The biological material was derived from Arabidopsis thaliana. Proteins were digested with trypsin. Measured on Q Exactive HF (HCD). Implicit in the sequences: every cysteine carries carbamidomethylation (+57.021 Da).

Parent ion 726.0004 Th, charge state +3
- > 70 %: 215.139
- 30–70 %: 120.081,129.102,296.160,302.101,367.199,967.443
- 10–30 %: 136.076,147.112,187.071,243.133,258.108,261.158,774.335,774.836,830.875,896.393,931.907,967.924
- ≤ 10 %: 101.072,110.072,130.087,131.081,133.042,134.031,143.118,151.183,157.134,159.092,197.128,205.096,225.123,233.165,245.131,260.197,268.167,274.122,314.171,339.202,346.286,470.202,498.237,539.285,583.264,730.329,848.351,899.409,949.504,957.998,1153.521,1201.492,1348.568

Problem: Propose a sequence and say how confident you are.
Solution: EIAAMLAQFSHESGSFCYK [0.99]

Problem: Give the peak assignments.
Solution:
- y1+, 147.112
- y3+, 470.202
- y7+, 848.351
- y10+, 1201.492
- y11+, 1348.568
- y13++, 774.335
- y14++, 830.875
- y15++, 896.393
- y16++, 931.907
- y17++, 967.443
- b2+, 243.133
- b3+, 314.171
- y1-H2O+, 129.102
- y1-NH3+, 130.087
- b2-H2O+, 225.123
- b3-H2O+, 296.160
- b4-H2O+, 367.199
- b5-H2O+, 498.237
- a2+, 215.139
- internal-ML, 245.131
- internal-AAM, 274.122
- Q immonium, 101.072
- H immonium, 110.072
- F immonium, 120.081
- C(cam) immonium, 133.042
- Y immonium, 136.076
- y13++ 13C, 774.836

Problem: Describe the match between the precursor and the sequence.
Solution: A theoretical m/z of 725.9994 puts the error at +1.3 ppm.

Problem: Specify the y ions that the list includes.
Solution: y1, y3, y7, y10, y11, y13, y14, y15, y16 and y17.